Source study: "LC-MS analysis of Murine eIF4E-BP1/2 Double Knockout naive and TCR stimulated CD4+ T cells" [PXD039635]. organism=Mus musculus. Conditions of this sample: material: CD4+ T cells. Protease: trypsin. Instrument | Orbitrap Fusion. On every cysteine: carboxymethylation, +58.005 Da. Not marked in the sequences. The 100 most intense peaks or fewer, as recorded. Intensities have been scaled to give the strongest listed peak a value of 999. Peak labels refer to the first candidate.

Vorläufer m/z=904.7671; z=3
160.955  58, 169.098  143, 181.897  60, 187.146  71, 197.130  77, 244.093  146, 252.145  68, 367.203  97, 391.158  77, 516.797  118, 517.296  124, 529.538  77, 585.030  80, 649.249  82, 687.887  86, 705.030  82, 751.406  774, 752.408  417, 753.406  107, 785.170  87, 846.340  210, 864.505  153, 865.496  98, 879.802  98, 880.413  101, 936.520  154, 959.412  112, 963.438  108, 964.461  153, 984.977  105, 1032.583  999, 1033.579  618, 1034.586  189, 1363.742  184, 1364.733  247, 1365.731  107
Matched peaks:
internal PA	169.10
b2	244.09
y3	367.20
y10^2	516.80
y10^2 M+1	517.30
y7	751.41
y7 M+1	752.41
y7 M+2	753.41
b8	846.34
b9	959.41
y10	1032.58
y10 M+1	1033.58
y10 M+2	1034.59
y13	1363.74
Top hit: NECLEAGALFQDPSFPALPSSLGYK
Confidence: probable
Modifications: only the fixed ones
Formula: C122H182N28O40S
Mass error: +0.2 ppm
Matched intensity: 66%
Backbone bonds with an ion: 7 of 24
Protein match: Calpain-2 catalytic subunit (Capn2, O08529)
Protein's organism: Mus musculus
Precursor neutral mass: 2711.279 Da